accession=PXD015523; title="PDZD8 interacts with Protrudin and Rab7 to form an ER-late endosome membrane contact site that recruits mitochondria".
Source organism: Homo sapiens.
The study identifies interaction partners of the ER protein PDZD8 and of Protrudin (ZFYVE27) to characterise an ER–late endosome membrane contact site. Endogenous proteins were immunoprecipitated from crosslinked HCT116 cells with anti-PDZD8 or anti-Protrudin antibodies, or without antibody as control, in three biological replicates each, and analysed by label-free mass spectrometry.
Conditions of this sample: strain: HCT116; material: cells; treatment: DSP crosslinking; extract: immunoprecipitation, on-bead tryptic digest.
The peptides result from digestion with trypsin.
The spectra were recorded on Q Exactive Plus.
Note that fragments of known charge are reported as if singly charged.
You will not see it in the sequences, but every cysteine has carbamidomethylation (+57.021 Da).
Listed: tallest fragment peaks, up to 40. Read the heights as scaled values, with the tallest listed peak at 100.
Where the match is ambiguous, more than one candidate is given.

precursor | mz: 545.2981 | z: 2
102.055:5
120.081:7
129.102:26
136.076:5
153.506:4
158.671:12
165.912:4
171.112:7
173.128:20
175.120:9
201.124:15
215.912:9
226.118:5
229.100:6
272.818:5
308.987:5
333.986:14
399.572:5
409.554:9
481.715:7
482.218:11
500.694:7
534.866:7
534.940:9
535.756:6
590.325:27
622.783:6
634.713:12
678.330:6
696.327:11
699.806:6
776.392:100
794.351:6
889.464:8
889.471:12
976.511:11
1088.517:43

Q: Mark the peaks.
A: [(102.055, "Imm-E"), (171.112, "IG internal"), (173.128, "a2"), (175.120, "y1"), (201.124, "b2"), (590.325, "y5"), (776.392, "y7"), (889.471, "y8"), (976.511, "y9")]

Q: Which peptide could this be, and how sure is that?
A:
* LSIGESITNR (confidence 99%)

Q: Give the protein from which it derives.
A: Trafficking kinesin-binding protein 2 (TRAK2, O60296), residues 719 to 728.

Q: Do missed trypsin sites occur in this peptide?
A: Missed sites: 0.

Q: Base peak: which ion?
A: It is y7 at m/z 776.392: the last 7 residues (GESITNR), charge 1+.

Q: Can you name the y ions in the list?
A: y1, y5, y7, y8 and y9.